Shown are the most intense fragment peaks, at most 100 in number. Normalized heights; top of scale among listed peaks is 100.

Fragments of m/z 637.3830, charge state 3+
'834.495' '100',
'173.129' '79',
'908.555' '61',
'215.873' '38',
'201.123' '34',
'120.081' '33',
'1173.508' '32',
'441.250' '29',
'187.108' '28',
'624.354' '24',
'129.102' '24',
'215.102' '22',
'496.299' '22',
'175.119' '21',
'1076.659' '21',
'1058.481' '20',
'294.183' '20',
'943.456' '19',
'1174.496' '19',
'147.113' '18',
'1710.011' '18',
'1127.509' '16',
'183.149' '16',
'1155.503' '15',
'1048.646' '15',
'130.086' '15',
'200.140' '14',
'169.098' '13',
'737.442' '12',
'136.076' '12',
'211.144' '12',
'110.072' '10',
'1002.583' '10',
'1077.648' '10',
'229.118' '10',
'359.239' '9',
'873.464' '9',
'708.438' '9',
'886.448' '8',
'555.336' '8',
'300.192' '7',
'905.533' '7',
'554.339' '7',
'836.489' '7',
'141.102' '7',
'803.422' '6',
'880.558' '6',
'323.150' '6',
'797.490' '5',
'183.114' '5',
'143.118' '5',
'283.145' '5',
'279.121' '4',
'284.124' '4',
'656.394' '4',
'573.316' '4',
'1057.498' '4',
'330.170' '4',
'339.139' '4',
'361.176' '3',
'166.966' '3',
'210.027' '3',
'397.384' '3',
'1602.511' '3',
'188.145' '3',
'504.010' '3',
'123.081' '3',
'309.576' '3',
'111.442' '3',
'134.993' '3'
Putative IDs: {"SIVLRPLEPAPIQHLAR": 0.99}
Backbone bonds with an ion: 10 of 16
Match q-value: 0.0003
Protein: SNU114 homolog (LOC100834476, I1GXF6)
Protein's organism: Brachypodium distachyon
Order not fixed by the main ion series: S1-I2, L4-E8, L15-A16
Annotated peaks: 834.495 y7 | 173.129 a2 | 908.555 b8 | 201.123 b2 | 624.354 y5 | 496.299 y4 | 175.119 y1 | 1710.011 y15 | 183.149 internal PL-CO | 169.098 internal PA | 737.442 y6 | 211.144 internal PL | 110.072 immonium H | 1002.583 y9 | 359.239 y3 | 300.192 b3 | 905.533 y8 | 141.102 internal PA-CO | 880.558 a8 | 183.114 b2-H2O

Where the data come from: Sample source (organism): Brachypodium distachyon. Sample conditions: material: leaf; health: healthy; extract: co-immunoprecipitation eluate, in-gel trypsin digest. Digest: trypsin. The spectra were recorded on Q Exactive HF. Multiply charged fragments may be listed at their singly charged m/z, since the data were charge-deconvoluted.